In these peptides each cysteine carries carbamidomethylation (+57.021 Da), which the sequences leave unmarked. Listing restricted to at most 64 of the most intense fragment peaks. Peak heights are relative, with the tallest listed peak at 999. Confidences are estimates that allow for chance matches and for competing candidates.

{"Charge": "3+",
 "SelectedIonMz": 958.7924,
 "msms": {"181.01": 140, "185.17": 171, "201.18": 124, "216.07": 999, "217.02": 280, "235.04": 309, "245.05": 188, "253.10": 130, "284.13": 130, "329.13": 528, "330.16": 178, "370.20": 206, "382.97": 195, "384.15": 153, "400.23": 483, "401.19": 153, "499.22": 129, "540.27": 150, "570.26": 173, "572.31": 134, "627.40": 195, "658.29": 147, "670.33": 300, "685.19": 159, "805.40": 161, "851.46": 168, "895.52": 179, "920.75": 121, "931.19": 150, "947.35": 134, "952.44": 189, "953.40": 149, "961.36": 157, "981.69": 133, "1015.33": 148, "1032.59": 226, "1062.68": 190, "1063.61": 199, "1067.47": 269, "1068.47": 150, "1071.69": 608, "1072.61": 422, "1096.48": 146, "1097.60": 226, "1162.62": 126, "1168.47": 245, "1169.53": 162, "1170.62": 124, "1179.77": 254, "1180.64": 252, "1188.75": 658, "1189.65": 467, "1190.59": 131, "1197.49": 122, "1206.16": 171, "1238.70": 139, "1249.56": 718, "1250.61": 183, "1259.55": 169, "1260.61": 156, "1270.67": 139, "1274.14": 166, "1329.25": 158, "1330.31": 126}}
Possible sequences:
1. SQLAVPHPETQDSSTQTDTSHSGITNK(+8) | confident
PTMs: a heavy SILAC label on K27
Calculated mass: 2873.3519 Da
Matched intensity: 37%
Backbone bonds with an ion: 11 of 26
Protein: Sperm-associated antigen 5 (SPAG5, Q96R06)
Residues: 457-483
Organism: Homo sapiens
Residues the ladder does not order: S1-Q2, P6-H7, P8-T17, S20-H21, G23-I24, T25-K27
Ion assignments:
y(3)	370.20
y(5)	540.27
y(6)	627.40
y(8)	851.46
y(9)	952.44
y(10)	1067.47
y(20)^2+	1071.69
y(22)^2+	1188.75
b(2)	216.07
b(3)	329.13
b(4)	400.23
b(5)	499.22
b(17)-H2O^2+	895.52
y(11) or b(22)^2+	1168.47
b(4) M+1	401.19
y(10) M+1	1068.47

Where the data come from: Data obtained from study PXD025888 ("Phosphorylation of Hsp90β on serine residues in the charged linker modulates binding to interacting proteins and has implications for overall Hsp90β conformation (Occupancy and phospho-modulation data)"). The analysed material came from Homo sapiens. The mass spectrometer used for acquisition was Orbitrap Fusion. Fragments were measured at unit resolution, so match them within 0.5 m/z.